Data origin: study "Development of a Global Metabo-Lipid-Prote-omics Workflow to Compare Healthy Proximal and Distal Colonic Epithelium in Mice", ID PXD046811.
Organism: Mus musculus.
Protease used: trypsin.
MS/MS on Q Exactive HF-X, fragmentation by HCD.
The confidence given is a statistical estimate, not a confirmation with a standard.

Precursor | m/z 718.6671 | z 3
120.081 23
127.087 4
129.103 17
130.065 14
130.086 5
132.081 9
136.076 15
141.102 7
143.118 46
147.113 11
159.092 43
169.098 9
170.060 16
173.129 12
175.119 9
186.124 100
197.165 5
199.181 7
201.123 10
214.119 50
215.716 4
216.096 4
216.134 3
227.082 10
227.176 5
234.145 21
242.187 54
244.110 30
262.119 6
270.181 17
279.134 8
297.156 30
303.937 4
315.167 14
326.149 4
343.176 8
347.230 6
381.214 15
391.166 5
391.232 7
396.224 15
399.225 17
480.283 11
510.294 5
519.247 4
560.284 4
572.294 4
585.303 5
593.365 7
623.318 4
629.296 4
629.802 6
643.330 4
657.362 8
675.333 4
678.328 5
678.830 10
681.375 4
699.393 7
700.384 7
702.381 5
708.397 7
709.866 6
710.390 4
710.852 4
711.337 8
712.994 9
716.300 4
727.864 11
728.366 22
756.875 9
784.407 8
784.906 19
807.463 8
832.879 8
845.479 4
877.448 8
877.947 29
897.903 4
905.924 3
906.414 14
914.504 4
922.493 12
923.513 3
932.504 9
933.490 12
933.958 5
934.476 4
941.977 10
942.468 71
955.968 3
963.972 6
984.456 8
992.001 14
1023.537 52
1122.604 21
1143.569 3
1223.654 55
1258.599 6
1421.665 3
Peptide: WGVFNEYN[Deamidated]NDEKFYLSK (98%)
Modified residues: deamidation on N8
Error: +2.5 ppm
Explained intensity: 22%
Bond coverage: 13 of 16
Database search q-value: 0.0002
Organism: Mus musculus
Neutral mass: 2152.979 Da
Assignments: imm(F) (120.081), y1-H2O (129.103), y1-NH3 (130.086), imm(Y) (136.076), y1 (147.113), imm(W) (159.092), y2-H2O (216.134), y2 (234.145), b2 (244.110), b3 (343.176), y3 (347.230), int. FNE (391.166), y4 (510.294), y9^2 (572.294), y10^2 (629.802), y5 (657.362), y11^2 (711.337), parent-NH3^3 (712.994), b6-NH3 (716.300), y13^2 (832.879), y14-NH3^2 (897.903), y14^2 (906.414), y7 (914.504), y16^2 (984.456), y9 (1143.569), y10 (1258.599), y11 (1421.665)